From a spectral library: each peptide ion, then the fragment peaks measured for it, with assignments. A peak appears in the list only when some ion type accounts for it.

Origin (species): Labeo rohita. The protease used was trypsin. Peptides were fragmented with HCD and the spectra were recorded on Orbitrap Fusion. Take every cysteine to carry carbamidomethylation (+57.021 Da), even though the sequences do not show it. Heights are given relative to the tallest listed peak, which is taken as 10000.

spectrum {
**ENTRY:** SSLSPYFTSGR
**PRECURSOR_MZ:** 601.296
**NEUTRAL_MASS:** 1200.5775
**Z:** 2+
120.079 : 1732 (imm(F))
136.074 : 2486 (imm(Y))
175.070 : 834 (b(2))
175.117 : 1306 (y(1))
270.144 : 3093 (b(3)-H2O)
375.183 : 1093 (b(4))
414.204 : 2884 (y(7)++)
420.218 : 1373 (y(4))
567.287 : 1880 (y(5))
730.347 : 1727 (y(6))
827.399 : 10000 (y(7))
914.433 : 3283 (y(8))
}
Confidence: near certain

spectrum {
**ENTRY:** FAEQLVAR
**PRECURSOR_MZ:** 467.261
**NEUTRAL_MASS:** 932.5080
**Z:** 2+
101.070 : 317 (imm(Q))
102.054 : 451 (imm(E))
120.079 : 10000 (imm(F))
158.091 : 391 (y(1)-NH3)
175.117 : 2296 (y(1))
191.116 : 5112 (a(2))
219.111 : 2720 (b(2))
229.127 : 394 (y(2)-NH3)
240.096 : 697 (int(EQ-H2O))
246.154 : 1744 (y(2))
258.106 : 475 (int(EQ))
329.142 : 383 (int(AEQ))
345.221 : 1851 (y(3))
458.304 : 2581 (y(4))
569.336 : 609 (y(5)-NH3)
586.361 : 3140 (y(5))
697.390 : 776 (y(6)-H2O)
715.402 : 6172 (y(6))
786.437 : 4148 (y(7))
}
Confidence: near certain